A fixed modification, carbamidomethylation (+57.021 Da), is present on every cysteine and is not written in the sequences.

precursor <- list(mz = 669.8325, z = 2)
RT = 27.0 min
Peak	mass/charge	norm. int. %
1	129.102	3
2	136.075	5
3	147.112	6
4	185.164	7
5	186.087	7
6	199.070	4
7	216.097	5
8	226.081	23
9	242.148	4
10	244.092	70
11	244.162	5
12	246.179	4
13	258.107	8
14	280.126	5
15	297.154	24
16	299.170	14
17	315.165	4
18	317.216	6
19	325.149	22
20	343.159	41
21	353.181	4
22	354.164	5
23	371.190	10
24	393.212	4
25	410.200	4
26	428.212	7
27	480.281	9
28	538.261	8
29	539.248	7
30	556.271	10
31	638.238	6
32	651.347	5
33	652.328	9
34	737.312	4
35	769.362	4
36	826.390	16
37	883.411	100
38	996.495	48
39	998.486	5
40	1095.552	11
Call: ENVIGGSSDYAVK - 99%
Calculated mass: 1337.6463 Da
Error: +3.1 ppm
Explained intensity: 70%
Backbone bonds with an ion: 9 of 12
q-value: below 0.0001
Source protein: WDHD1/CFT4 second beta-propeller domain-containing protein (ctf-4, Q19520)
Taxon: Caenorhabditis elegans
Precursor neutral mass: 1337.650 Da
Order taken from the database: E1-N2, S7-D9
Identified fragments: {"y1+": 147.112, "y2+": 246.179, "y3+": 317.216, "y4+": 480.281, "y7+": 769.362, "y8+": 826.390, "y9+": 883.411, "y10+": 996.495, "y11+": 1095.552, "b2+": 244.092, "b3+": 343.159, "y1-H2O+": 129.102, "b2-H2O+": 226.081, "b3-H2O+": 325.149, "a2+": 216.097, "a3+": 315.165, "Imm-Y": 136.075}

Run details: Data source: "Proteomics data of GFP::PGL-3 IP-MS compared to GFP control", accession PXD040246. The specimen is from Caenorhabditis elegans. Experimental condition: material: embryos; treatment: heat stress (26 °C); extract: GFP-Trap immunoprecipitation. The digest was prepared with trypsin. Acquired on Orbitrap Exploris 480 with HCD.